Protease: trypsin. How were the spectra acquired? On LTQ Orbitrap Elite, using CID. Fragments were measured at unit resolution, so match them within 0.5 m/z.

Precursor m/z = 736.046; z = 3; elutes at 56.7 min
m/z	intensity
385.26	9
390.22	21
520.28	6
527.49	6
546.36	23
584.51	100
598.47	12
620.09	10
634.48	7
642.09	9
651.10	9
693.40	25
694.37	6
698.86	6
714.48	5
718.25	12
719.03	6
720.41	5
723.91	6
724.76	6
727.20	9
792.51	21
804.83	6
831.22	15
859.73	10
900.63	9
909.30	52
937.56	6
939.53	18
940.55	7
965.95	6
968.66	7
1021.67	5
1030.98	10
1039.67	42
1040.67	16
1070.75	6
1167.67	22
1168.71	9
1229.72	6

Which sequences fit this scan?
KVVISAPSADAPMFVM[Oxidation]GVNEK
Confidence: confident, 99%

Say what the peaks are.
584.51 y_10^2, 909.30 b_18^2, 1039.67 b_11 or y_20^2, 693.40 y_6, 546.36 y_5, 1167.67 y_10, 792.51 y_7, 390.22 y_3, 939.53 y_8, 831.22 b_16^2, 598.47 b_6, 859.73 b_17^2, 620.09 y_11^2, 1168.71 y_10 13C, 968.66 b_10, 634.48 b_13^2, 694.37 y_6 13C, 698.86 b_14-H2O^2, 520.28 b_11^2, 965.95 b_19^2, 804.83 y_15^2, 1070.75 y_9, 527.49 b_5

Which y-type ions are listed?
y3, y5, y6, y7, y8, y9, y10, y11 and y15.

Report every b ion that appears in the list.
b5, b6, b10, b11, b13, b16, b17, b18 and b19.

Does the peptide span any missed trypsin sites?
The sequence shows 1: after K1.